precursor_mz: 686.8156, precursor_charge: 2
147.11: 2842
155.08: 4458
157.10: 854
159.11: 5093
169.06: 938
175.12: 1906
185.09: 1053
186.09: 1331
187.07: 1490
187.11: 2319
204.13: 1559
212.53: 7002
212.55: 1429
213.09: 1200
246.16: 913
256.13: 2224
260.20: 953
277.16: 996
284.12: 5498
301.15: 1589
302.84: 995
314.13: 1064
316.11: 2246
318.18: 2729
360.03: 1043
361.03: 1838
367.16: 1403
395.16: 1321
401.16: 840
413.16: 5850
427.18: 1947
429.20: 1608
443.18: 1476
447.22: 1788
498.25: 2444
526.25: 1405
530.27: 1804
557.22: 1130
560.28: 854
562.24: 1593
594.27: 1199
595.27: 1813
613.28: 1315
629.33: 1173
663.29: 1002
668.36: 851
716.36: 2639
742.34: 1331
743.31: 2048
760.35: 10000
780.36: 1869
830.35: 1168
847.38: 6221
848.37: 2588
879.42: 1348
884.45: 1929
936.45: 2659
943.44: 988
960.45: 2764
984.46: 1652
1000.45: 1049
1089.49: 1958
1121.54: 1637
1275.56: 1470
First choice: PGEELSPTDENGK - 0.99
Elemental formula: C56H89N15O25
Theoretical neutral mass: 1371.6154 Da
Precursor mass error: +0.9 ppm
Intensity explained: 61%
Backbone bonds with an ion: 12 of 12
Organism: Homo sapiens
Peak identities: y(1) at 147.11, b(2) at 155.08, int(SP-CO) at 157.10, int(GE-H2O) at 169.06, int(SP) at 185.09, int(GE) at 187.07, y(2)-NH3 at 187.11, y(2) at 204.13, a(3) at 256.13, b(3) at 284.12, y(3)-NH3 at 301.15, int(PTD) at 314.13, int(GEE) at 316.11, y(3) at 318.18, b(4)-H2O at 395.16, b(4) at 413.16, y(4)-H2O at 429.20, int(PTDE) at 443.18, y(4) at 447.22, a(5) at 498.25, b(5) at 526.25, int(PTDEN) at 557.22, y(5) at 562.24, b(6)-H2O at 595.27, b(6) at 613.28, y(6) at 663.29, y(7)-H2O at 742.34, y(7)-NH3 at 743.31, y(7) at 760.35, y(8)-NH3 at 830.35, y(8) at 847.38, y(9)-NH3 at 943.44, y(9) at 960.45, y(10) at 1089.49, y(12) at 1275.56

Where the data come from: Taxonomy: Homo sapiens. Recorded for this sample: strain: A549; material: cells; extract: streptavidin pull-down of biotinylated proteins. Proteolysis: trypsin. Fragmentation: HCD; instrument: Q Exactive HF.